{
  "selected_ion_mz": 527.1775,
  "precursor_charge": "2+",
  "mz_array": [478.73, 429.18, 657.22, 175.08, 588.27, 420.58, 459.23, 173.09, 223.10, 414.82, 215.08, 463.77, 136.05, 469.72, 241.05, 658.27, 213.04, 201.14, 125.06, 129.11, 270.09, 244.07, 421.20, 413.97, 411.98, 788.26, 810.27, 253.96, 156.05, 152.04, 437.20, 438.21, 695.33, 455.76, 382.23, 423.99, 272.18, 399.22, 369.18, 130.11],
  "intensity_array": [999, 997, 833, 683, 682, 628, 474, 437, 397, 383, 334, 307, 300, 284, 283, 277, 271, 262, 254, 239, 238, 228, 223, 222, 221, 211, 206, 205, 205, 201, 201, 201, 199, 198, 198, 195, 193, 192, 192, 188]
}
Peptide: S[Phospho]MS[Phospho]ENAVR
Match confidence: 99%
Chemical formula: C34H62N12O20P2S
Precursor mass error: +0.5 ppm
Source protein: Mitochondrial fission factor (Mff, Q6PCP5)
Taxon: Mus musculus
Observed mass: 1052.340 Da
Order not fixed by the main ion series: S1-S3, N5-V7
Explained peaks: y1 at 175.08, y4 at 459.23, y5 at 588.27, y6-H3PO4 at 657.22, y7-H3PO4 at 788.26, b2-H3PO4 at 201.14, y6-H3PO4 iso1 at 658.27

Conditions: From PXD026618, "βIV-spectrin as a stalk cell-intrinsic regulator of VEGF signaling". Taxonomy: Mus musculus. Recorded for this sample: material: endothelial cells; extract: phosphopeptide enrichment, TiO2. Spectrometer: Orbitrap Fusion Lumos. Low-resolution MS/MS; allow 0.5 m/z on fragment masses.